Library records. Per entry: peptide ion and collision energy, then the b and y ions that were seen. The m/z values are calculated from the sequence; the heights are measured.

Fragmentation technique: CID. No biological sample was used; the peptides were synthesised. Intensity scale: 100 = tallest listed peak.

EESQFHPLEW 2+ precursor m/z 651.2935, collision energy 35
[205.0972, 84%] <y1>
[259.0925, 15%] <b2>
[334.1397, 27%] <y2>
[341.1714, 2%] <y5^2+>
[346.1245, 4%] <b3>
[428.1852, 4%] <b7^2+>
[447.2238, 10%] <y3>
[474.1831, 8%] <b4>
[478.7349, 11%] <y7^2+>
[484.7273, 4%] <b8^2+>
[522.2509, 49%] <y8^2+>
[544.2766, 95%] <y4>
[549.2485, 61%] <b9^2+>
[621.2515, 24%] <b5>
[681.3355, 48%] <y5>
[758.3104, 44%] <b6>
[828.4039, 50%] <y6>
[855.3632, 3%] <b7>
[956.4625, 15%] <y7>
[968.4472, 28%] <b8>
[1043.4945, 47%] <y8>
[1097.4899, 100%] <b9>
[1172.5371, 3%] <y9>

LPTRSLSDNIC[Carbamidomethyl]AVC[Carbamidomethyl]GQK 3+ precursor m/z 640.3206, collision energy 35
[211.1441, 1%] <b2>
[275.1714, 1%] <y2>
[278.1661, 1%] <b5^2+>
[296.1496, 2%] <y5^2+>
[312.1918, 1%] <b3>
[332.1928, 10%] <y3>
[334.7081, 1%] <b6^2+>
[378.2242, 1%] <b7^2+>
[411.6835, 16%] <y7^2+>
[468.2255, 8%] <y8^2+>
[468.2929, 8%] <b4>
[492.2235, 46%] <y4>
[492.7591, 46%] <b9^2+>
[525.2469, 4%] <y9^2+>
[549.3011, 40%] <b10^2+>
[555.3250, 4%] <b5>
[582.7604, 3%] <y10^2+>
[591.2919, 27%] <y5>
[626.2764, 13%] <y11^2+>
[629.3165, 36%] <b11^2+>
[662.3290, 42%] <y6>
[664.8350, 10%] <b12^2+>
[668.4090, 5%] <b6>
[714.3692, 18%] <b13^2+>
[726.3345, 4%] <y13^2+>
[755.4410, 8%] <b7>
[794.3845, 13%] <b14^2+>
[804.3851, 3%] <y14^2+>
[822.3597, 100%] <y7>
[854.9089, 6%] <y15^2+>
[870.4680, 7%] <b8>
[886.9246, 13%] <b16^2+>
[903.4353, 11%] <y16^2+>
[935.4437, 6%] <y8>
[984.5109, 20%] <b9>
[1049.4867, 2%] <y9>
[1097.5950, 14%] <b10>
[1164.5135, 1%] <y10>
[1251.5457, 1%] <y11>
[1257.6256, 1%] <b11>
[1328.6627, 1%] <b12>
[1427.7311, 1%] <b13>
[1451.6617, 1%] <y13>

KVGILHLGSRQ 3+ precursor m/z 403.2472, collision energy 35
[143.0997, 1%] <b3^2+>
[147.0764, 2%] <y1>
[224.1192, 1%] <y4^2+>
[228.1707, 2%] <b2>
[256.1837, 2%] <b5^2+>
[280.6612, 12%] <y5^2+>
[285.1921, 1%] <b3>
[303.1775, 2%] <y2>
[324.7132, 37%] <b6^2+>
[349.1906, 15%] <y6^2+>
[381.2552, 20%] <b7^2+>
[390.2096, 6%] <y3>
[405.7327, 3%] <y7^2+>
[409.7660, 1%] <b8^2+>
[447.2310, 69%] <y4>
[453.2820, 1%] <b9^2+>
[462.2747, 2%] <y8^2+>
[490.7854, 95%] <y9^2+>
[511.3603, 11%] <b5>
[531.3326, 6%] <b10^2+>
[540.3196, 100%] <y10^2+>
[560.3151, 49%] <y5>
[648.4191, 14%] <b6>
[697.3740, 6%] <y6>
[761.5032, 1%] <b7>
[810.4581, 1%] <y7>
[818.5247, 1%] <b8>
[905.5567, 1%] <b9>
[980.5636, 1%] <y9>

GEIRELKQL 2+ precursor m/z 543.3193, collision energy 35
[187.0713, 1%] <b2>
[251.1734, 1%] <y4^2+>
[260.1605, 12%] <y2>
[293.1532, 1%] <b5^2+>
[300.1554, 1%] <b3>
[349.6952, 1%] <b6^2+>
[388.2554, 7%] <y3>
[393.7452, 3%] <y6^2+>
[413.7427, 6%] <b7^2+>
[450.2873, 61%] <y7^2+>
[456.2565, 5%] <b4>
[477.7720, 70%] <b8^2+>
[501.3395, 6%] <y4>
[514.8086, 1%] <y8^2+>
[585.2991, 12%] <b5>
[630.3821, 1%] <y5>
[698.3832, 29%] <b6>
[786.4832, 3%] <y6>
[826.4781, 100%] <b7>
[899.5673, 1%] <y7>
[954.5367, 1%] <b8>

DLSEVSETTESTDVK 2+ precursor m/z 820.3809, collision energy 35
[246.1812, 3%] <y2>
[316.1503, 6%] <b3>
[361.2082, 7%] <y3>
[445.1929, 7%] <b4>
[462.2558, 13%] <y4>
[505.2379, 1%] <y9^2+>
[544.2613, 24%] <b5>
[548.7538, 2%] <y10^2+>
[549.2878, 26%] <y5>
[598.2881, 1%] <y11^2+>
[631.2933, 8%] <b6>
[662.8094, 4%] <y12^2+>
[678.3304, 19%] <y6>
[706.3254, 11%] <y13^2+>
[760.3359, 12%] <b7>
[762.8674, 2%] <y14^2+>
[779.3781, 49%] <y7>
[861.3836, 13%] <b8>
[880.4258, 32%] <y8>
[962.4313, 5%] <b9>
[1009.4684, 28%] <y9>
[1091.4739, 11%] <b10>
[1096.5005, 100%] <y10>
[1178.5059, 9%] <b11>
[1195.5688, 25%] <y11>
[1279.5536, 2%] <b12>
[1324.6115, 6%] <y12>
[1394.5806, 6%] <b13>
[1411.6434, 4%] <y13>
[1493.6489, 13%] <b14>

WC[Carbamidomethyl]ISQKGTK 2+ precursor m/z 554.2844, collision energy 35
[217.1421, 1%] <y4^2+>
[248.1605, 4%] <y2>
[281.1714, 1%] <y5^2+>
[305.1819, 15%] <y3>
[347.1172, 44%] <b2>
[381.2294, 3%] <y7^2+>
[402.1971, 1%] <b6^2+>
[430.7078, 1%] <b7^2+>
[433.2769, 7%] <y4>
[460.2013, 11%] <b3>
[461.2448, 25%] <y8^2+>
[481.2317, 2%] <b8^2+>
[547.2333, 8%] <b4>
[561.3355, 2%] <y5>
[648.3675, 52%] <y6>
[675.2919, 4%] <b5>
[761.4516, 100%] <y7>
[803.3868, 5%] <b6>
[860.4083, 3%] <b7>
[921.4822, 11%] <y8>
[961.4560, 10%] <b8>

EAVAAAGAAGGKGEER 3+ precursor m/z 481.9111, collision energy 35
[175.1190, 1%] <y1>
[201.0870, 1%] <b2>
[217.1057, 1%] <y3^2+>
[245.6164, 1%] <y4^2+>
[300.1554, 1%] <b3>
[304.1616, 1%] <y2>
[309.6639, 1%] <y5^2+>
[338.1747, 1%] <y6^2+>
[366.6854, 2%] <y7^2+>
[371.1925, 1%] <b4>
[402.2039, 2%] <y8^2+>
[433.2041, 1%] <y3>
[437.7225, 2%] <y9^2+>
[442.2296, 1%] <b5>
[466.2332, 32%] <y10^2+>
[490.2256, 1%] <y4>
[501.7518, 100%] <y11^2+>
[513.2667, 1%] <b6>
[537.2703, 37%] <y12^2+>
[570.2882, 1%] <b7>
[570.7858, 1%] <b14^2+>
[572.7889, 27%] <y13^2+>
[618.3206, 1%] <y5>
[622.3231, 8%] <y14^2+>
[635.3071, 1%] <b15^2+>
[641.3253, 1%] <b8>
[657.8417, 1%] <y15^2+>
[675.3420, 1%] <y6>
[712.3624, 1%] <b9>
[732.3635, 1%] <y7>
[769.3839, 1%] <b10>
[803.4006, 1%] <y8>
[1011.5218, 1%] <b13>

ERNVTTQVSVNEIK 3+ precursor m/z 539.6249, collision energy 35
[195.1234, 1%] <y3^2+>
[200.6006, 1%] <b3^2+>
[250.1348, 1%] <b4^2+>
[252.1448, 1%] <y4^2+>
[260.1969, 4%] <y2>
[286.1510, 2%] <b2>
[300.6586, 3%] <b5^2+>
[301.6790, 1%] <y5^2+>
[345.1951, 5%] <y6^2+>
[351.1825, 4%] <b6^2+>
[389.2395, 4%] <y3>
[394.7292, 12%] <y7^2+>
[400.1939, 2%] <b3>
[415.2118, 29%] <b7^2+>
[458.7585, 10%] <y8^2+>
[464.7460, 76%] <b8^2+>
[499.2623, 14%] <b4>
[503.2824, 17%] <y4>
[508.2620, 21%] <b9^2+>
[509.2824, 20%] <y9^2+>
[557.7962, 2%] <b10^2+>
[559.8062, 2%] <y10^2+>
[600.3100, 12%] <b5>
[602.3508, 21%] <y5>
[609.3405, 2%] <y11^2+>
[614.8177, 4%] <b11^2+>
[666.3619, 2%] <y12^2+>
[679.3389, 8%] <b12^2+>
[689.3828, 100%] <y6>
[701.3577, 11%] <b6>
[735.8810, 12%] <b13^2+>
[744.4125, 2%] <y13^2+>
[788.4512, 36%] <y7>
[829.4163, 14%] <b7>
[916.5098, 5%] <y8>
[928.4847, 3%] <b8>
[1015.5167, 1%] <b9>
[1017.5575, 1%] <y9>
[1114.5851, 1%] <b10>

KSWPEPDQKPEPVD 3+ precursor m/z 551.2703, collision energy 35
[216.1343, 1%] <b2>
[233.1132, 1%] <y2>
[250.1368, 1%] <b4^2+>
[314.6581, 2%] <b5^2+>
[330.1660, 2%] <y3>
[363.1845, 1%] <b6^2+>
[402.2136, 2%] <b3>
[406.7111, 3%] <y7^2+>
[420.6980, 2%] <b7^2+>
[459.2086, 1%] <y4>
[464.2245, 1%] <y8^2+>
[484.7273, 6%] <b8^2+>
[499.2664, 1%] <b4>
[512.7509, 9%] <y9^2+>
[556.2613, 1%] <y5>
[577.2722, 1%] <y10^2+>
[597.3011, 1%] <b10^2+>
[625.7986, 3%] <y11^2+>
[628.3090, 8%] <b5>
[661.8224, 13%] <b11^2+>
[684.3563, 2%] <y6>
[710.3488, 14%] <b12^2+>
[718.8383, 1%] <y12^2+>
[725.3617, 1%] <b6>
[759.8830, 100%] <b13^2+>
[812.4149, 1%] <y7>
[840.3887, 1%] <b7>
[927.4418, 1%] <y8>
[968.4472, 1%] <b8>
[1024.4945, 1%] <y9>
[1096.5422, 1%] <b9>

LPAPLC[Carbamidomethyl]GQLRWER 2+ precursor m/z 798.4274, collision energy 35
[282.1812, 11%] <b3>
[304.1616, 4%] <y2>
[379.2340, 3%] <b4>
[444.2459, 1%] <y6^2+>
[490.2408, 23%] <y3>
[492.3181, 6%] <b5>
[552.7720, 5%] <y8^2+>
[553.8106, 6%] <b10^2+>
[609.3140, 6%] <y9^2+>
[646.3420, 5%] <y4>
[652.3487, 12%] <b6>
[657.8404, 100%] <y10^2+>
[693.3589, 61%] <y11^2+>
[709.3702, 5%] <b7>
[711.3715, 15%] <b12^2+>
[741.8854, 30%] <y12^2+>
[759.4260, 13%] <y5>
[837.4287, 4%] <b8>
[887.4846, 1%] <y6>
[944.5061, 12%] <y7>
[950.5128, 4%] <b9>
[1104.5367, 4%] <y8>
[1106.6139, 16%] <b10>
[1217.6207, 1%] <y9>
[1292.6932, 4%] <b11>
[1314.6736, 9%] <y10>
[1385.7107, 3%] <y11>
[1421.7358, 51%] <b12>
[1482.7634, 1%] <y12>